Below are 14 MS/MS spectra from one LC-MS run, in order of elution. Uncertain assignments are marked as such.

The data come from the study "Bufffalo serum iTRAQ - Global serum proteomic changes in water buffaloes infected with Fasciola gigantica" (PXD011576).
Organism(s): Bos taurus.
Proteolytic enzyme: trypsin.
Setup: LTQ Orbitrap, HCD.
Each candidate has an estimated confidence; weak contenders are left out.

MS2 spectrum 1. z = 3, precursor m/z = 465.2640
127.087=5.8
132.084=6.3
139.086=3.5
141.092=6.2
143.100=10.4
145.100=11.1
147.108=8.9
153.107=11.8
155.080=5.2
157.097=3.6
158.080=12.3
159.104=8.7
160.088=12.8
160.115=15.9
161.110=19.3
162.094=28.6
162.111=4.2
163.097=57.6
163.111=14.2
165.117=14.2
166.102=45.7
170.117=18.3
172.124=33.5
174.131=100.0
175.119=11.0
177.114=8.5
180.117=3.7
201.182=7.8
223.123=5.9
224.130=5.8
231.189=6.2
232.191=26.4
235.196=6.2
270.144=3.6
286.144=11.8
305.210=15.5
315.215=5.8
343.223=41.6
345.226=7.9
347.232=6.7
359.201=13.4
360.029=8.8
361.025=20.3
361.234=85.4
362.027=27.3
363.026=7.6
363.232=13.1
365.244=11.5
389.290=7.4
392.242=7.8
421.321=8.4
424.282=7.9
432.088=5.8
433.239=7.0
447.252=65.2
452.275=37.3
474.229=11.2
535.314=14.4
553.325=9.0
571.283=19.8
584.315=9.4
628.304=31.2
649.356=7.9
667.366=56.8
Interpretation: unidentified
Neutral mass: 1392.770 Da

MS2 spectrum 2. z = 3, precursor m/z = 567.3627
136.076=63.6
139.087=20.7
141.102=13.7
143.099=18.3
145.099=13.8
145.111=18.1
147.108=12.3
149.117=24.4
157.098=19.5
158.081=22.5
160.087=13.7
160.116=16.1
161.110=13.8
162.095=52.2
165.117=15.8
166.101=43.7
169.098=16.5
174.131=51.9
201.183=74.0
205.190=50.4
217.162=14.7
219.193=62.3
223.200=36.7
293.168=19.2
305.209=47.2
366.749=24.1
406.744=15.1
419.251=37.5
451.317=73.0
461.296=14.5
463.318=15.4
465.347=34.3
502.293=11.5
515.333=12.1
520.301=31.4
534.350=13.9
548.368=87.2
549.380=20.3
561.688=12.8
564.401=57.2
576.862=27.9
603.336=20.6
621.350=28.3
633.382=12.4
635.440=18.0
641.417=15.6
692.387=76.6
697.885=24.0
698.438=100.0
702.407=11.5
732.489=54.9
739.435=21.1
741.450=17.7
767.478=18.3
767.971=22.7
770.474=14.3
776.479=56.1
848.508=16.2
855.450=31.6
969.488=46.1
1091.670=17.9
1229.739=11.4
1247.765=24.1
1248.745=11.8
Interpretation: [+304.2054]-TNISK[+304.2054]PK[+304.2054] [75%]; alternatively [+304.2054]-NTISK[+304.2054]PK[+304.2054] [15%]
Two adjacent residues could be the other way round.
Neutral mass: 1699.066 Da
Annotation for the leading candidate: 451.317 [y1], 548.368 [y2], 534.350 [y4++], 520.301 [b2], 633.382 [b3], 576.862 [b5++], 502.293 [b2-H2O], 702.407 [b4-H2O], 561.688 [precursor-NH3+++], 305.209 [intact tag]

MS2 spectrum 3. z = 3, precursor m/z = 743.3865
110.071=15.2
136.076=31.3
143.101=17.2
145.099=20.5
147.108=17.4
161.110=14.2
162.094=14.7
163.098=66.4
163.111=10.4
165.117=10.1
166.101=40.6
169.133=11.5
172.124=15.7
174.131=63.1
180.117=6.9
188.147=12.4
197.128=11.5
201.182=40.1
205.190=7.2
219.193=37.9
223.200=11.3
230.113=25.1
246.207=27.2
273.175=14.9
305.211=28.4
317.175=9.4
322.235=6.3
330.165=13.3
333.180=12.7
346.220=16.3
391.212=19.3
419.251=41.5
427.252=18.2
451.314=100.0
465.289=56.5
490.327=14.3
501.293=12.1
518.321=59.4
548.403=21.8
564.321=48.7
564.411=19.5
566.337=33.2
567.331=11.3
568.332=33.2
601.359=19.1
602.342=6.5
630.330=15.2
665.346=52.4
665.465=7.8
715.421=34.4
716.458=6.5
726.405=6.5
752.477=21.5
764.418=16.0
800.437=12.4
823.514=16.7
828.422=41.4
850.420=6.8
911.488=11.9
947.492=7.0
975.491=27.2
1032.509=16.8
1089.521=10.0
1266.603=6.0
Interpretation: [+304.2054]-NVM[+15.9949]YFGGNSDASTIK[+304.2054] [99%]
Chemical formula: C83[13C]14H154N24[15N]2O31S | Precursor mass error: -1.2 ppm | Matched intensity: 37% | Neutral mass: 2227.138 Da | Order not fixed by the main ion series: N8-D10, S12-T13
Annotation: 451.314 [y1], 564.411 [y2], 752.477 [y4], 823.514 [y5], 419.251 [b1], 518.321 [b2], 665.346 [b3], 828.422 [b4], 975.491 [b5], 1032.509 [b6], 1089.521 [b7], 501.293 [b2-NH3], 601.359 [b3-CH4SO], 764.418 [b4-CH4SO], 911.488 [b5-CH4SO], 490.327 [a2], 947.492 [a5], 136.076 [imm(Y)], 305.211 [intact tag]

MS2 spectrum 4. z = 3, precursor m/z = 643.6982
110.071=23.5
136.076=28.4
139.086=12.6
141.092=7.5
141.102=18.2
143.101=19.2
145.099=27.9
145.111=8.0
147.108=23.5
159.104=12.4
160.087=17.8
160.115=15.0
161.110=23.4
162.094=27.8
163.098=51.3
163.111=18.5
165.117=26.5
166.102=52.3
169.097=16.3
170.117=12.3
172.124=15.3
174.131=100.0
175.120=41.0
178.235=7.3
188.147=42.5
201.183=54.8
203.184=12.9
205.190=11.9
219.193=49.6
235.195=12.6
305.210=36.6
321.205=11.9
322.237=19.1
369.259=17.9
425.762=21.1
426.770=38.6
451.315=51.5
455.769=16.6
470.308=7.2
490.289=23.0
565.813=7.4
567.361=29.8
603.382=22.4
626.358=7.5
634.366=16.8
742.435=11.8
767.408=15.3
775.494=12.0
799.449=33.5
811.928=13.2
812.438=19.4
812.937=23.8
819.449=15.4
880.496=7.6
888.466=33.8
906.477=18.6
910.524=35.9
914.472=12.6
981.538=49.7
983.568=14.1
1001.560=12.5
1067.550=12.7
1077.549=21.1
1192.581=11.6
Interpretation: [+304.2054]-GQLSESLPAYQK[+304.2054] [99%]
Chemical formula: C72[13C]14H141N21[15N]2O26 | Precursor mass error: -5.2 ppm | Matched intensity: 19% | Neutral mass: 1928.073 Da | Order not fixed by the main ion series: G1-Q2, L3-E5, P8-A9, Y10-Q11
Annotation: 451.315 [y1], 742.435 [y3], 910.524 [y5], 455.769 [y5++], 490.289 [b2], 819.449 [b5], 906.477 [b6], 888.466 [b6-H2O], 1001.560 [b7-H2O], 136.076 [imm(Y)], 305.210 [intact tag]

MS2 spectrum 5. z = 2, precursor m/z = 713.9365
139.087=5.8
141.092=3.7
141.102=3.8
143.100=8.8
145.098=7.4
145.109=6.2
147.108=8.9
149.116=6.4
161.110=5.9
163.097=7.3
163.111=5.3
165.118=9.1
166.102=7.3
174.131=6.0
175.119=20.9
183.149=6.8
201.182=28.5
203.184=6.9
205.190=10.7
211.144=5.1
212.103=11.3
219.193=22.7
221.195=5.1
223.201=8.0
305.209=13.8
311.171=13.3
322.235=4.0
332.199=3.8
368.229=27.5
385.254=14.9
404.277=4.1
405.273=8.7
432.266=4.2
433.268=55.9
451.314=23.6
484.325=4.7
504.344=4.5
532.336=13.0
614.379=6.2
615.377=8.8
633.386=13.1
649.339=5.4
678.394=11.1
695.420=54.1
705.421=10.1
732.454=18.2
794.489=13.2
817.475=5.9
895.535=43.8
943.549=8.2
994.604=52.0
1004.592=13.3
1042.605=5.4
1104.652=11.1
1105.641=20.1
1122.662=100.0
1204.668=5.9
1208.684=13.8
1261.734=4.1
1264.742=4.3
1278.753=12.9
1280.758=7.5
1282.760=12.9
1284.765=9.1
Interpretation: [+304.2054]-QVTVPNVPIR [99%]
Chemical formula: C57[13C]7H111N18[15N]O17 | Precursor mass error: -1.8 ppm | Matched intensity: 50% | Neutral mass: 1425.858 Da | Order not fixed by the main ion series: P5-N6, P8-I9
Annotation: 175.119 [y1], 385.254 [y3], 484.325 [y4], 695.420 [y6], 794.489 [y7], 895.535 [y8], 994.604 [y9], 433.268 [b1], 532.336 [b2], 633.386 [b3], 732.454 [b4], 943.549 [b6], 1042.605 [b7], 368.229 [y3-NH3], 678.394 [y6-NH3], 615.377 [b3-H2O], 405.273 [a1], 504.344 [a2], 705.421 [precursor-NH3++], 183.149 [int PI-CO], 211.144 [int PI], 212.103 [int PN], 311.171 [int VPN], 305.209 [intact tag]

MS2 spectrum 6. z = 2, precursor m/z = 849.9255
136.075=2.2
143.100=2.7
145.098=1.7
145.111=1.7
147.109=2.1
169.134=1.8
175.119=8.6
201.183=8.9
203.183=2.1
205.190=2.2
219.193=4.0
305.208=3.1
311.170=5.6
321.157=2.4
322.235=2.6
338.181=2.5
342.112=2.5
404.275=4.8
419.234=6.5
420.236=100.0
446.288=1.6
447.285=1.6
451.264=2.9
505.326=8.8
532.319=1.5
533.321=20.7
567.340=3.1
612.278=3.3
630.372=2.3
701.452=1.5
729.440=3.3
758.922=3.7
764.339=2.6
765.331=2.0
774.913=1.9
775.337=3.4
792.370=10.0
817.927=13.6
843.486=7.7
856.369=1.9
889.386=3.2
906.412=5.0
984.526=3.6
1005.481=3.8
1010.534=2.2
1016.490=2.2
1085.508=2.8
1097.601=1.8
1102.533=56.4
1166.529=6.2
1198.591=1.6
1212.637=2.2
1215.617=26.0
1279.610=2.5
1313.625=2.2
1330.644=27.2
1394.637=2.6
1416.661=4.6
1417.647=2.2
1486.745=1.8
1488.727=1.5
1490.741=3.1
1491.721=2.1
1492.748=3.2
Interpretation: [+304.2054]-DIPVNPM[+15.9949]C[+58.0055]IYR [90%]
Neutral mass: 1697.836 Da
Annotation: 175.119 [y1], 338.181 [y2], 451.264 [y3], 612.278 [y4], 856.369 [y6], 1166.529 [y9], 1279.610 [y10], 420.236 [b1], 533.321 [b2], 630.372 [b3], 729.440 [b4], 843.486 [b5], 321.157 [y2-NH3], 792.370 [y6-CH4SO], 906.412 [y7-CH4SO], 1005.481 [y8-CH4SO], 1102.533 [y9-CH4SO], 1215.617 [y10-CH4SO], 505.326 [a2], 817.927 [precursor-CH4SO++], 311.170 [int PVN], 136.075 [imm(Y)]

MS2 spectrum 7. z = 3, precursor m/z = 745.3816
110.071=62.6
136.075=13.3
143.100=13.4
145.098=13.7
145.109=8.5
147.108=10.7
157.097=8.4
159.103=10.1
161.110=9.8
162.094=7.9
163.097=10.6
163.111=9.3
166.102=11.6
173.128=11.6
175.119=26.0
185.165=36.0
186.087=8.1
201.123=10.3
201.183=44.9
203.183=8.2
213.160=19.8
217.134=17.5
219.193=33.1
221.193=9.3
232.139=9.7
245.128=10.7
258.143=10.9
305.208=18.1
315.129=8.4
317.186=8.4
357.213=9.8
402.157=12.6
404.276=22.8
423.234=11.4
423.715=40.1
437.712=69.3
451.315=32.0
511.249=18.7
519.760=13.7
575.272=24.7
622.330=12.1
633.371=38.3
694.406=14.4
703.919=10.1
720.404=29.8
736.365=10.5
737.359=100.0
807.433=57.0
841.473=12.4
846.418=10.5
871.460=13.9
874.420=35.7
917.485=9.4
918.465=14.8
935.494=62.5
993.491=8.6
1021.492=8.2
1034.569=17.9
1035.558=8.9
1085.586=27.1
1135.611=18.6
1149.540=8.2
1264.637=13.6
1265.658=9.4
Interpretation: [+304.2054]-TSEDHFQPFFNEK[+304.2054] [99%]
Chemical formula: C88[13C]14H148N24[15N]2O30 | Precursor mass error: -1.6 ppm | Matched intensity: 35% | Neutral mass: 2233.123 Da | Order not fixed by the main ion series: T1-E3, P8-F9, N11-E12
Annotation: 451.315 [y1], 694.406 [y3], 841.473 [y4], 1085.586 [y6], 622.330 [b3], 737.359 [b4], 874.420 [b5], 437.712 [b5++], 1021.492 [b6], 511.249 [b6++], 1149.540 [b7], 575.272 [b7++], 846.418 [a5], 993.491 [a6], 110.071 [imm(H)]

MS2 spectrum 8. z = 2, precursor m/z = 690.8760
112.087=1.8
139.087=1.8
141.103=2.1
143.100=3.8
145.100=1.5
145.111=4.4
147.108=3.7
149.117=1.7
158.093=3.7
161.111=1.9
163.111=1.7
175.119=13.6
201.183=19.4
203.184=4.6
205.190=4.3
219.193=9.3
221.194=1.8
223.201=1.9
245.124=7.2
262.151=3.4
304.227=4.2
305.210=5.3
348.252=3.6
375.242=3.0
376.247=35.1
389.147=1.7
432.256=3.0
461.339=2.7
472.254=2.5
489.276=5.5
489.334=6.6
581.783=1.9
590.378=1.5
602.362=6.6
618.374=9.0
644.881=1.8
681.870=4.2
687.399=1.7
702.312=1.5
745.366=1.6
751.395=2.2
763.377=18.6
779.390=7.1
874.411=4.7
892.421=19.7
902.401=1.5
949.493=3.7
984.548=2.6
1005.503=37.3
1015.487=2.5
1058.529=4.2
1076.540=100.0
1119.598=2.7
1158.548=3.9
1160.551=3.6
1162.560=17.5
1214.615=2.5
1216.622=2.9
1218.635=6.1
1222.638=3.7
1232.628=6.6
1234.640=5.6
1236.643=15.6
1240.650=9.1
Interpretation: [+304.2054]-ALEC[+58.0055]LGGISR [90%]
Neutral mass: 1379.737 Da
Annotation: 175.119 [y1], 262.151 [y2], 432.256 [y4], 489.276 [y5], 602.362 [y6], 763.377 [y7], 892.421 [y8], 1005.503 [y9], 376.247 [b1], 489.334 [b2], 618.374 [b3], 779.390 [b4], 949.493 [b6], 1119.598 [b8], 158.093 [y1-NH3], 245.124 [y2-NH3], 472.254 [y5-NH3], 745.366 [y7-H2O], 874.411 [y8-H2O], 348.252 [a1], 461.339 [a2], 590.378 [a3], 751.395 [a4], 681.870 [precursor-H2O++], 389.147 [int C[+58.0055]LGG], 112.087 [imm(R-NH3)], 305.210 [intact tag]

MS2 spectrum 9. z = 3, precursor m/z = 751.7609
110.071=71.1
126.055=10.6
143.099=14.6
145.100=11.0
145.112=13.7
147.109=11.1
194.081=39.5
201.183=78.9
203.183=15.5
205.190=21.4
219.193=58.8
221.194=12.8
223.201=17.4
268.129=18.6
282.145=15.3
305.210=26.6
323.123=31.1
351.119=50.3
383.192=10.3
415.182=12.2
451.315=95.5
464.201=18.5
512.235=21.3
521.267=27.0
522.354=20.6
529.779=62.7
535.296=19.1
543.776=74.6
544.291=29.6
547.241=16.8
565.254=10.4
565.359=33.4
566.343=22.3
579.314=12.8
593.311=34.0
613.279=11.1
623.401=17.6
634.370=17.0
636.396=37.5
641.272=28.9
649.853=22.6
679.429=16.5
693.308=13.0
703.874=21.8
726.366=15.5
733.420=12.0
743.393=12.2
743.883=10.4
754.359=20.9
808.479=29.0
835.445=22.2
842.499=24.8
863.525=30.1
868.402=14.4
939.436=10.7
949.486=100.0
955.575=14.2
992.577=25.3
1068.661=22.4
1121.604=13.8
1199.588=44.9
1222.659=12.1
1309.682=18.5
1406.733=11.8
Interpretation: [+304.2054]-TEVSNNHVLIYLDK[+304.2054] [99%]
Chemical formula: C87[13C]14H165N25[15N]2O30 | Precursor mass error: -0.8 ppm | Matched intensity: 32% | Neutral mass: 2252.261 Da | Order not fixed by the main ion series: T1-V3, S4-N5, I10-Y11
Annotation: 451.315 [y1], 566.343 [y2], 679.429 [y3], 955.575 [y5], 1068.661 [y6], 634.370 [b3], 835.445 [b5], 949.486 [b6], 543.776 [b7++], 593.311 [b8++], 649.853 [b9++], 110.071 [imm(H)], 305.210 [intact tag]

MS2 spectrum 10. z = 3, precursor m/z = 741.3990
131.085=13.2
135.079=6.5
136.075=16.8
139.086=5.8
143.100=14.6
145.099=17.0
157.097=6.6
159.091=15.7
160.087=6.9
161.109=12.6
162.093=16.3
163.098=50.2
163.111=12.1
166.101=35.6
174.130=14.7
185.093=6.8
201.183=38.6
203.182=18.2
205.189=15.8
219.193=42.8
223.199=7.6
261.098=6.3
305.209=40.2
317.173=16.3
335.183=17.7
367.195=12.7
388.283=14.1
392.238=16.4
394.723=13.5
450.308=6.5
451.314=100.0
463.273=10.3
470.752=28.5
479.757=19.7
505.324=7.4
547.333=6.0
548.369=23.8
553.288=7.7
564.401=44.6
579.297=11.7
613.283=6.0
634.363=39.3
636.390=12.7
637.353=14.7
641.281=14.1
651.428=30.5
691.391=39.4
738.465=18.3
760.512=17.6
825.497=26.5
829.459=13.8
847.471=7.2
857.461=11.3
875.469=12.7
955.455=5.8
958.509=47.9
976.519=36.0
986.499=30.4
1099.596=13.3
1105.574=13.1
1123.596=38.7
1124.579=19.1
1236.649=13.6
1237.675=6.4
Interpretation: [+304.2054]-SLEGPSTFLC[+58.0055]SSSLK[+304.2054] [90%]
Neutral mass: 2221.175 Da
Annotation: 451.314 [y1], 564.401 [y2], 651.428 [y3], 738.465 [y4], 825.497 [y5], 986.499 [y6], 1099.596 [y7], 392.238 [b1], 505.324 [b2], 634.363 [b3], 691.391 [b4], 875.469 [b6], 976.519 [b7], 1123.596 [b8], 1236.649 [b9], 857.461 [b6-H2O], 958.509 [b7-H2O], 1105.574 [b8-H2O], 847.471 [a6], 157.097 [int PS-CO], 185.093 [int PS], 305.209 [intact tag]

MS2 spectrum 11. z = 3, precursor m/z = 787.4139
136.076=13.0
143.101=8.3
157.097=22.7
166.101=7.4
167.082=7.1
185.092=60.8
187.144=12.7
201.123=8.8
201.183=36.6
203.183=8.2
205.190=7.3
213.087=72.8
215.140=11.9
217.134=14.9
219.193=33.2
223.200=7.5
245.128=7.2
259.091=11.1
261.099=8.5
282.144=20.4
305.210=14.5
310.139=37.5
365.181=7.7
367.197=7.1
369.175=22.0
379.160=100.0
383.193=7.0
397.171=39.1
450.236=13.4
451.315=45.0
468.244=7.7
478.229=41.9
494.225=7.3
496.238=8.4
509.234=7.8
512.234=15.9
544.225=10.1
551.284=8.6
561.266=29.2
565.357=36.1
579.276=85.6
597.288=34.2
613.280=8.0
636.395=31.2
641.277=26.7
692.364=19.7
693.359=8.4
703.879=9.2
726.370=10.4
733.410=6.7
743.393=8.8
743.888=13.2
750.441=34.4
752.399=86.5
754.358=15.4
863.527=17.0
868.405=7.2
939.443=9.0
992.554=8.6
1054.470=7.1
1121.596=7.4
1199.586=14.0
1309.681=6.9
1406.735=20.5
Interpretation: no reliable match
Neutral mass: 2359.220 Da

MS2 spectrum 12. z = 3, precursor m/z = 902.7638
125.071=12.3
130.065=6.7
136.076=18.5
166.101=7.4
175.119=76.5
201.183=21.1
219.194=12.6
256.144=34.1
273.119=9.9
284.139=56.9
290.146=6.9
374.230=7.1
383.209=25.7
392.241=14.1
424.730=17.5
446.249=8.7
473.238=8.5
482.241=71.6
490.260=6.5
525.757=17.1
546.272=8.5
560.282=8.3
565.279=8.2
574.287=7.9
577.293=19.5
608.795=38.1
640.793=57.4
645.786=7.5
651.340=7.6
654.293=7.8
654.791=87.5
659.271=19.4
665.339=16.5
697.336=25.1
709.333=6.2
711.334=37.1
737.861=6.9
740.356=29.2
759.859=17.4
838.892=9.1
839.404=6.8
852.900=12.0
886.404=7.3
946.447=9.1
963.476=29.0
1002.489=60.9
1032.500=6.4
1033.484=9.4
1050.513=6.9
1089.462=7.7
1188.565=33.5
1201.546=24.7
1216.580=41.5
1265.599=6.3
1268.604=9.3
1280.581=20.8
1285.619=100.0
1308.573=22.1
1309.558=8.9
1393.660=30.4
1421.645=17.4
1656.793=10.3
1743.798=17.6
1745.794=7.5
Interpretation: [+304.2054]-SGAGRDDSPC[+58.0055]IPWVYYSTVDR [90%]
Neutral mass: 2705.270 Da
Annotation: 175.119 [y1], 290.146 [y2], 490.260 [y4], 577.293 [y5], 740.356 [y6], 1002.489 [y8], 1188.565 [y9], 1285.619 [y10], 1743.798 [y14], 392.241 [b1], 424.730 [b6++], 963.476 [b7], 482.241 [b7++], 1050.513 [b8], 525.757 [b8++], 574.287 [b9++], 1308.573 [b10], 654.791 [b10++], 711.334 [b11++], 759.859 [b12++], 852.900 [b13++], 273.119 [y2-NH3], 473.238 [y4-NH3], 946.447 [b7-NH3], 1032.500 [b8-H2O], 1033.484 [b8-NH3], 565.279 [b9-H2O++], 645.786 [b10-H2O++], 1280.581 [a10], 256.144 [int PW-CO], 284.139 [int PW], 383.209 [int PWV], 546.272 [int PWVY], 709.333 [int PWVYY], 136.076 [imm(Y)]

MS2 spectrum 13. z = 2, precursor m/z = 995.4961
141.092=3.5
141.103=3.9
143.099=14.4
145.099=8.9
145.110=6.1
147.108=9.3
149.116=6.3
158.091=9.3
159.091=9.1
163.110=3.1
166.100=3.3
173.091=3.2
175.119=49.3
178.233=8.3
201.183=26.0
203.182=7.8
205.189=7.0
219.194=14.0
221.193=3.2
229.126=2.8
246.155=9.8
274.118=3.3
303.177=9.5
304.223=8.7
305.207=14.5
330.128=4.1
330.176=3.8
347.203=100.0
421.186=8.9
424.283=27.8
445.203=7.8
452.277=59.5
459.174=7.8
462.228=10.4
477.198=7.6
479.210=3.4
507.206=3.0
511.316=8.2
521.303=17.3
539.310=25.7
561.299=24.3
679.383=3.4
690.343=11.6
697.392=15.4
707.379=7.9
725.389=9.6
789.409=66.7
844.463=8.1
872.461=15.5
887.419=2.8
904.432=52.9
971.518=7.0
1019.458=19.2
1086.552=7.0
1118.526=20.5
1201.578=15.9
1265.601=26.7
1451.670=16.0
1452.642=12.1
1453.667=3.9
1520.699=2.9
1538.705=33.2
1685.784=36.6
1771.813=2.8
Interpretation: unknown
Neutral mass: 1988.978 Da

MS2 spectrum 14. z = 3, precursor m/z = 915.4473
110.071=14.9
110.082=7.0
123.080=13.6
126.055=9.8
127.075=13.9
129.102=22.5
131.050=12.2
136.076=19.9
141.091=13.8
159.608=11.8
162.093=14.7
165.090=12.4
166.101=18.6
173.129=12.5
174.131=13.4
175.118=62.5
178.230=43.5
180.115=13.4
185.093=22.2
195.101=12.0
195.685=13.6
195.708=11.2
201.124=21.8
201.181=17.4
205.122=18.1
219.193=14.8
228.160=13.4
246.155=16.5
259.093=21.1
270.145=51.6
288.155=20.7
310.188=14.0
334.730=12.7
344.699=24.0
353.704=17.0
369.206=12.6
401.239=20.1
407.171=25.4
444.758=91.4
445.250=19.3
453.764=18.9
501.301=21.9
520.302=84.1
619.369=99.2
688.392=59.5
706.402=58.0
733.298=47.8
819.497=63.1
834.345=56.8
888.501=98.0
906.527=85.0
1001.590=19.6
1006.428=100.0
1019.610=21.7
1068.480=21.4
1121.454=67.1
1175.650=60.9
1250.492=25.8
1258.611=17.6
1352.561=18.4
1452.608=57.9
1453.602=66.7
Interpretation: [+304.2054]-SQVSLSLSSVTTEDTATYYC[+58.0055]AR [90%]
Neutral mass: 2743.320 Da
Annotation: 175.118 [y1], 246.155 [y2], 407.171 [y3], 733.298 [y5], 834.345 [y6], 1006.428 [y8], 1121.454 [y9], 1250.492 [y10], 1452.608 [y12], 520.302 [b2], 619.369 [b3], 706.402 [b4], 819.497 [b5], 906.527 [b6], 1019.610 [b7], 688.392 [b4-H2O], 888.501 [b6-H2O], 1001.590 [b7-H2O], 1175.650 [b9-H2O], 173.129 [int SL-CO], 201.124 [int SL], 270.145 [int SLS-H2O], 288.155 [int SLS], 401.239 [int SLSL], 136.076 [imm(Y)], 1453.602 [y12 isotope]